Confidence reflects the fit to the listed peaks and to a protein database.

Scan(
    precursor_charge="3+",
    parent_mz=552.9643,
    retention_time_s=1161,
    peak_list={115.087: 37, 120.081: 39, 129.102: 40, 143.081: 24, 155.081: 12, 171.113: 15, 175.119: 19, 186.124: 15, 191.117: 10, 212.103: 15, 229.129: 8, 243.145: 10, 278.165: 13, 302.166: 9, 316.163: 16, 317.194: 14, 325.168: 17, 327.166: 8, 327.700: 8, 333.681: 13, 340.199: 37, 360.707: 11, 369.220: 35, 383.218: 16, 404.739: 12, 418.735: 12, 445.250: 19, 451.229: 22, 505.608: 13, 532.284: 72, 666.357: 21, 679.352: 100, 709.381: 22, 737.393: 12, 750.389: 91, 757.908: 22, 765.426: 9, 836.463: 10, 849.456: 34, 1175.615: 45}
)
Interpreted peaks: a2 115.087; Imm-F 120.081; b2 143.081; internal-PG 155.081; internal-VA 171.113; y1 175.119; internal-GK 186.124; internal-PGG 212.103; y2-NH3 229.129; internal-GGK 243.145; y3 317.194; internal-PTQ 327.166; internal-PGGK 340.199; y4 445.250; y15+++ 505.608; y5 532.284; y6 679.352; y14++ 709.381; y7 750.389; y15++ 757.908; y8 849.456; y11 1175.615
Suggested sequence: AAPGGKPTQVAFSQAAR
Confidence: 99%
Modified residues: none
Molecular formula: C72H117N23O22
Bonds covered: 10 of 16
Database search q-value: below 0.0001
Taxon: Caulobacter vibrioides
Measured neutral mass: 1655.871 Da
Stretches of unproven order: G4-K6, P7-Q9

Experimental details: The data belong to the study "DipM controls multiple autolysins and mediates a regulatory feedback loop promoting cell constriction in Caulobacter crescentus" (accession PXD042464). Organism of origin: Caulobacter vibrioides. Digestion of the proteins employed trypsin. Acquired on Q Exactive Plus with HCD.